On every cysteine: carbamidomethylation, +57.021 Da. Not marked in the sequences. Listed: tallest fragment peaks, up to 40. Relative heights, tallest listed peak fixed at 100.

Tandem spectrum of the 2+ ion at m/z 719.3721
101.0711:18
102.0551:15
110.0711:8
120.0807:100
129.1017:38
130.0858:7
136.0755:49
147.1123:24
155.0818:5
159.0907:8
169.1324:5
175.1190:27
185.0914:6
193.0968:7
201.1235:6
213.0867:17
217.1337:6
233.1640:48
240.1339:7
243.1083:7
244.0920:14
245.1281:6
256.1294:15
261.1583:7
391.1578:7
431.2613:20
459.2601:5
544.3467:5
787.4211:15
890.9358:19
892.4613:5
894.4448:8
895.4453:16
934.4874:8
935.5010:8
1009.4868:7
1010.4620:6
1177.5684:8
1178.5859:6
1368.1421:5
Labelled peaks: 101.0711 -> Imm-Q, 102.0551 -> Imm-E, 120.0807 -> Imm-F, 129.1017 -> y1-18, 130.0858 -> y1-17, 147.1123 -> y1, 233.1640 -> a2, 244.0920 -> int. DQ, 261.1583 -> b2, 391.1578 -> int. FDQ, 431.2613 -> y4, 544.3467 -> y5, 787.4211 -> y7, 934.4874 -> y8, 1177.5684 -> y10
Peptide call: IFDQFENLGNIK 0.99
Elemental formula: C66H100N16O20 | Precursor error: -0.2 ppm | Precursor neutral mass: 1436.730 Da | Stretches of unproven order: I1-F2, D3-Q4, E6-N7, G9-I11

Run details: Digestion: trypsin. Instrument of acquisition: Q Exactive.